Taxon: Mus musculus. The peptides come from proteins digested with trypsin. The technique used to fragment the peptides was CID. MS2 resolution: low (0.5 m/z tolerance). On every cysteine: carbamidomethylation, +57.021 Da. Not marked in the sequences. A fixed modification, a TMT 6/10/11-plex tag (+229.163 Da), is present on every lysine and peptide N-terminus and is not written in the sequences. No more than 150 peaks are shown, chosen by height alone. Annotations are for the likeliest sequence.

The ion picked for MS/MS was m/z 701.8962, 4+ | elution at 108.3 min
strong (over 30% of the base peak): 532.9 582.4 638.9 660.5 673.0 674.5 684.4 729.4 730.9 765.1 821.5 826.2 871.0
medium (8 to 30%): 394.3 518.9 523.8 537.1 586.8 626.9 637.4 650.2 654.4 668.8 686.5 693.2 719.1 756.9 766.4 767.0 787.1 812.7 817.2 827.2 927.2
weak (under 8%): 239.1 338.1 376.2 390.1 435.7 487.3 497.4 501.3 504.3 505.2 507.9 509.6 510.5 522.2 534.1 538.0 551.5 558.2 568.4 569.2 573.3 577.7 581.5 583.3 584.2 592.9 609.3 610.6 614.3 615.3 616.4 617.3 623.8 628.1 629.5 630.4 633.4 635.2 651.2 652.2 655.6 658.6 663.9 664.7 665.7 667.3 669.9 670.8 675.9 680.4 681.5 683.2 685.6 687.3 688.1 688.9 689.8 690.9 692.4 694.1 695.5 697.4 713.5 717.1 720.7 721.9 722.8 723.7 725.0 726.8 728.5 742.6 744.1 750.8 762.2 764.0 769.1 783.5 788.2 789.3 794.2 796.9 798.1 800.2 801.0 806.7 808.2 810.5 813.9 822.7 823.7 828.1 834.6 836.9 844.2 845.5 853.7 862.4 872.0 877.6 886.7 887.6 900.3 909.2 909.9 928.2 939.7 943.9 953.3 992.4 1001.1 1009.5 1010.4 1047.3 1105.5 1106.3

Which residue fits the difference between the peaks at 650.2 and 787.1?
Peak-to-peak difference 136.9; matches histidine (H), residue mass 137.1.

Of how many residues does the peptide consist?
Residues: 24.

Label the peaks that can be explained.
537.1: y(4) | 650.2: y(5) | 787.1: y(6) | 394.3: y(6)++ | 900.3: y(7) | 586.8: y(10)++ | 637.4: y(11)++ | 673.0: y(12)++ | 729.4: y(13)++ | 765.1: y(14)++ | 871.0: y(16)++ | 660.5: y(18)+++ | 614.3: b(4) | 826.2: b(6) | 927.2: b(7) | 532.9: b(8)++ | 582.4: b(9)++ | 638.9: b(10)++ | 674.5: b(11)++ | 730.9: b(12)++ | 766.4: b(13)++ | 817.2: b(14)++ | 719.1: b(19)+++ | 693.2: b(5)-H2O | 812.7: y(15)-NH3++ or y(15)-H2O++ | 821.5: y(15)++ or y(23)+++ | 538.0: y(4) isotope | 615.3: b(4) isotope | 651.2: y(5) isotope | 694.1: b(5)-H2O isotope | 788.2: y(6) isotope | 827.2: b(6) isotope | 928.2: b(7) isotope

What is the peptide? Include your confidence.
LALSPDTHVLALATGTNIHLFNTR [99%]

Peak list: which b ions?
b4, b6, b7, b8, b9, b10, b11, b12, b13, b14 and b19.